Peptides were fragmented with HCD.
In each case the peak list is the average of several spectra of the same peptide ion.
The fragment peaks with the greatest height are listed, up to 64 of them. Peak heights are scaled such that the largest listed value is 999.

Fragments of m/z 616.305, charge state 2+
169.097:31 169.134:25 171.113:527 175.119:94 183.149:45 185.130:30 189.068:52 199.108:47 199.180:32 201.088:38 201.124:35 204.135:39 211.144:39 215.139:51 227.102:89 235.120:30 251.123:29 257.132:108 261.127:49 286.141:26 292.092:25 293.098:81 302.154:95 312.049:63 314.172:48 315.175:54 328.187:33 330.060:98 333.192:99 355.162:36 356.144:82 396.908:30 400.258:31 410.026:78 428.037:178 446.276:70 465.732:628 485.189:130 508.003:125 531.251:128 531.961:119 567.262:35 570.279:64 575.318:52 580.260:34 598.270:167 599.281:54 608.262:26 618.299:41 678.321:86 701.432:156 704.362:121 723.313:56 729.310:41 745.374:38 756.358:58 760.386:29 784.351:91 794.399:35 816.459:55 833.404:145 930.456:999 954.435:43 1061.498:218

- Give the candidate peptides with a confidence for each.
  AVMPEEELWK
Estimated probability: 0.99

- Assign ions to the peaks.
  333.192 [y2+ +WK]; 446.276 [y3+ +L]; 575.318 [y4+ +E]; 704.362 [y5+ +E]; 833.404 [y6+ +E]; 930.456 [y7+ +P]; 465.732 [y7++]; 1061.498 [y8+ +M]; 531.251 [y8++]; 171.113 [b2+ +AV]; 302.154 [b3+ +M]; 199.108 [PE-CO internal]; 227.102 [PE internal]; 356.144 [PEE internal]; 485.189 [PEEE internal]; 598.270 [PEEEL internal]; 784.351 [PEEELW internal]; 599.281 [PEEEL internal 13C]